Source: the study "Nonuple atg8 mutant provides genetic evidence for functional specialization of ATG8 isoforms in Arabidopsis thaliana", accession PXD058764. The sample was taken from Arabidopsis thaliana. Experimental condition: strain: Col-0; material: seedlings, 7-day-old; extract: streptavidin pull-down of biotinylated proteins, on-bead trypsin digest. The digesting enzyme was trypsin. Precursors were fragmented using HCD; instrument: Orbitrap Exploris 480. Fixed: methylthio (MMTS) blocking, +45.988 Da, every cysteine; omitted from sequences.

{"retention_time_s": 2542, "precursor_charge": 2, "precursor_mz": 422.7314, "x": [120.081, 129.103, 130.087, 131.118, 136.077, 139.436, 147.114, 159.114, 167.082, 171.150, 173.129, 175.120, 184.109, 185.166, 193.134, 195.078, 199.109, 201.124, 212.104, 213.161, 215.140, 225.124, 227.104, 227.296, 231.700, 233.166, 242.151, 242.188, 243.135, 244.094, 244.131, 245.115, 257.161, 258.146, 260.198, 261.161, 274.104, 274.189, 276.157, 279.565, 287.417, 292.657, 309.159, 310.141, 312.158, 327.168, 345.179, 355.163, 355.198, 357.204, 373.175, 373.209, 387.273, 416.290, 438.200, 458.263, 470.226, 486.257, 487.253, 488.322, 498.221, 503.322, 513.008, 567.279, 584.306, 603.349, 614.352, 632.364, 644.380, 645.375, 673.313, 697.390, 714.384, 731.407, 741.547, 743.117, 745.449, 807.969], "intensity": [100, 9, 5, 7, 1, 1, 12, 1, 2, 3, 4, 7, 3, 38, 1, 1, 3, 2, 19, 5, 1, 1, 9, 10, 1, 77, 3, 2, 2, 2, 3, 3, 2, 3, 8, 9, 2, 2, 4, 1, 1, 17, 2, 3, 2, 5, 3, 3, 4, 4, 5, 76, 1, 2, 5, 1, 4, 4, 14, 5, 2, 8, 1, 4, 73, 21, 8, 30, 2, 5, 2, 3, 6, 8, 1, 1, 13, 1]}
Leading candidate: FLPNPEK
How sure: confident, 99%
Molecular formula: C40H61N9O11
Monoisotopic mass: 843.4491 Da
Precursor mass error: -1.0 ppm
Share of listed intensity explained: 63%
Bonds covered: 6 of 6
Neutral mass: 843.448 Da
Fragment annotation: 147.114: y_1; 276.157: y_2; 373.209: y_3; 487.253: y_4; 244.131: y_4^2; 584.306: y_5; 292.657: y_5^2; 697.390: y_6; 261.161: b_2; 129.103: y_1-H2O; 130.087: y_1-NH3; 258.146: y_2-H2O; 355.198: y_3-H2O; 470.226: y_4-NH3; 567.279: y_5-NH3; 233.166: a_2; 184.109: PN-CO internal; 199.109: PE-CO internal; 212.104: PN internal; 227.104: PE internal; 309.159: PNP internal; 438.200: PNPE internal; 120.081: imm. F